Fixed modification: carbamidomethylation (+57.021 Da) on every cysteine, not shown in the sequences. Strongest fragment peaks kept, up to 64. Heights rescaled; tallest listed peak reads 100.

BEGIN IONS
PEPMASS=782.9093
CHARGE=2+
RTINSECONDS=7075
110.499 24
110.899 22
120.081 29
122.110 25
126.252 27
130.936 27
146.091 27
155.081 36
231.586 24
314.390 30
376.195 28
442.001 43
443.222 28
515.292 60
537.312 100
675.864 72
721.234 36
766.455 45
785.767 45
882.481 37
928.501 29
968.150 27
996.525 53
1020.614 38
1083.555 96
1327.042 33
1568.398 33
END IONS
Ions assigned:
120.08: imm F
376.20: y(3)-NH3
675.86: y(13)²⁺
882.48: y(8)
996.53: y(9)
1083.56: y(10)
Assignment: VDPGISNVFATAAFR
ID confidence: highly likely
Chemical formula: C71H109N19O21 | Matched intensity: 29% | Bonds covered: 4 of 14 | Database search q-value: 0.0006 | Taxon: Sparus aurata | Precursor neutral mass: 1563.804 Da

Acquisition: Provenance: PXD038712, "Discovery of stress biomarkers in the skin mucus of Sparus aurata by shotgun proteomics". Species of origin: Sparus aurata. Sample details: material: skin mucus; treatment: hypoxia. Digestion: trypsin. Data were collected on Q Exactive.